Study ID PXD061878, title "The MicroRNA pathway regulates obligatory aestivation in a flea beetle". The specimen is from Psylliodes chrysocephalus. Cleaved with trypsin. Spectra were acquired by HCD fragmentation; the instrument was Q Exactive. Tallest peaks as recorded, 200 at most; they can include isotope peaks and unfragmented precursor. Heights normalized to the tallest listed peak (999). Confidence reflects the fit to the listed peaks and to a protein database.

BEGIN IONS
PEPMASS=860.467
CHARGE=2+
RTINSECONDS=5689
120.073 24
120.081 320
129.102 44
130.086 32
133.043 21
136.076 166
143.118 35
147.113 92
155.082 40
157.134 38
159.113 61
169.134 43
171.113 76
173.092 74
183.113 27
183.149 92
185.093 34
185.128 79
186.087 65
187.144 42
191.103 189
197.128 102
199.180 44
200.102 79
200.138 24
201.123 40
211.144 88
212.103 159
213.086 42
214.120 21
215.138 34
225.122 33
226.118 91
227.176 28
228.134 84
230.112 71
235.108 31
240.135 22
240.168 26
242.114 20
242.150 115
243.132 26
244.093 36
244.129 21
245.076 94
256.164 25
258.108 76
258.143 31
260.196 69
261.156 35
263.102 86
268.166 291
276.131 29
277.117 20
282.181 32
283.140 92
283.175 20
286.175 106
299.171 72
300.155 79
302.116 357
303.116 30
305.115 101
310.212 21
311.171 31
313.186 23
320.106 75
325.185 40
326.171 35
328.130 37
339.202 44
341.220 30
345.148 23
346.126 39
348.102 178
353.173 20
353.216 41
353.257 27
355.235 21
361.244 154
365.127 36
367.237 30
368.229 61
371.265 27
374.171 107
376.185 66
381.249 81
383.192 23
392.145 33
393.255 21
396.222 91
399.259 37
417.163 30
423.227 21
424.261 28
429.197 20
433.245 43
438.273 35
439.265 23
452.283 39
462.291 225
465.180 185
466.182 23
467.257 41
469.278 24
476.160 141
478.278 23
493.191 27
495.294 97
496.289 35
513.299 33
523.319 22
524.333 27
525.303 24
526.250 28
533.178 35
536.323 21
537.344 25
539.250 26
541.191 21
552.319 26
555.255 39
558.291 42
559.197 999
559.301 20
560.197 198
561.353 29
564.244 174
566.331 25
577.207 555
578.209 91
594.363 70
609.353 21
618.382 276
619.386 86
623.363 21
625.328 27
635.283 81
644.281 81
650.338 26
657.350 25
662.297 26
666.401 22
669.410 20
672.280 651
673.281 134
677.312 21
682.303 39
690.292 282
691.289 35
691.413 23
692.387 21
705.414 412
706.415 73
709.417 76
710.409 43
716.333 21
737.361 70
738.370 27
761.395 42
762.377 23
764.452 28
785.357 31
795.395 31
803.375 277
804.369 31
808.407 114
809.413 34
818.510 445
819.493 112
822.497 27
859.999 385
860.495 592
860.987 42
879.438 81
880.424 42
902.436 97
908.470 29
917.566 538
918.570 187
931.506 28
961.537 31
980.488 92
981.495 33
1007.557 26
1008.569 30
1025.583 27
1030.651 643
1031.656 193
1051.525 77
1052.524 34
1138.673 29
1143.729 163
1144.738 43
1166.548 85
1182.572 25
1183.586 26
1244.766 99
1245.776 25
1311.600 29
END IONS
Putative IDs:
1) C(+39.99)GFQTLLVLSGVTTLK (prob. 70%)
Assignments: immonium F at 120.081 | y1-H2O at 129.102 | y1-NH3 at 130.086 | y1 at 147.113 | int(LS-H2O) at 183.113 | int(TL-CO) at 187.144 | int(TL-H2O) at 197.128 | int(LL-CO) at 199.180 | int(LS) at 201.123 | int(QT-H2O) at 212.103 | int(TL) at 215.138 | int(SGV-H2O) at 226.118 | int(LL) at 227.176 | int(QT) at 230.112 | int(LSG-H2O) at 240.135 | int(SGV) at 244.129 | int(LSG) at 258.143 | y2 at 260.196 | a3 at 320.106 | b3 at 348.102 | y3 at 361.244 | y4 at 462.291 | b4 at 476.160 | b5-H2O at 559.197 | b5-H2O isotope at 560.197 | b5 at 577.207 | b5 isotope at 578.209 | y6 at 618.382 | y6 isotope at 619.386 | a6 at 662.297 | b6-H2O at 672.280 | b6-H2O isotope at 673.281 | b6 at 690.292 | y7 at 705.414 | y7 isotope at 706.415 | b7-H2O at 785.357 | b7 at 803.375 | b8 at 902.436 | y9 at 917.566 | y9 isotope at 918.570 | y10 at 1030.651 | y10 isotope at 1031.656 | y11 at 1143.729 | y11 isotope at 1144.738